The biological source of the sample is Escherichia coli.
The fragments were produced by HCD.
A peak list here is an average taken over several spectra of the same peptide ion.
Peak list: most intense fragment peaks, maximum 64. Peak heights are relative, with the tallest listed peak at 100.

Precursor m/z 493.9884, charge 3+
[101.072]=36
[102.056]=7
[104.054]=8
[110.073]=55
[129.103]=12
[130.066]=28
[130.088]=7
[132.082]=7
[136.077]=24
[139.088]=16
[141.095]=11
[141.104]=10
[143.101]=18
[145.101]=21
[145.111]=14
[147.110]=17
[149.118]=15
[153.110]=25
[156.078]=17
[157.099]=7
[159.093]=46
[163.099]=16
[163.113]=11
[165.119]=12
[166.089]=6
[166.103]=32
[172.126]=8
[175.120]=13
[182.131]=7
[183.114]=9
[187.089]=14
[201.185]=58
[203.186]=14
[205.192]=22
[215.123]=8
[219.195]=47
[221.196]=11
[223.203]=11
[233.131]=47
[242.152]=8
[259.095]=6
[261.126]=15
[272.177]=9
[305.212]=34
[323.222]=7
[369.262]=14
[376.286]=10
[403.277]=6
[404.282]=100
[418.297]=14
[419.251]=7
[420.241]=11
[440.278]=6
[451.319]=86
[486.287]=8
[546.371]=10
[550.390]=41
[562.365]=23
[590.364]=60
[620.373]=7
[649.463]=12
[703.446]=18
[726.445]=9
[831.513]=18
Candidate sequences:
- (itraq8)-VWIQVVK(itraq8), probability 99%
Modifications: an iTRAQ 8-plex tag on the N-terminus and an iTRAQ 8-plex tag on K7
Elemental formula: C57[13C]14H118N16[15N]2O15
Monoisotopic mass: 1478.9434 Da
Explained intensity: 38%
Species: Escherichia coli
Assignments: y1 451.32; y2 550.39; y3 649.46; b1 404.28; b2 590.36; b3 703.45; b4 831.51; a1 376.29; a2 562.37; immonium Q 101.07; immonium W 159.09; intact tag 305.21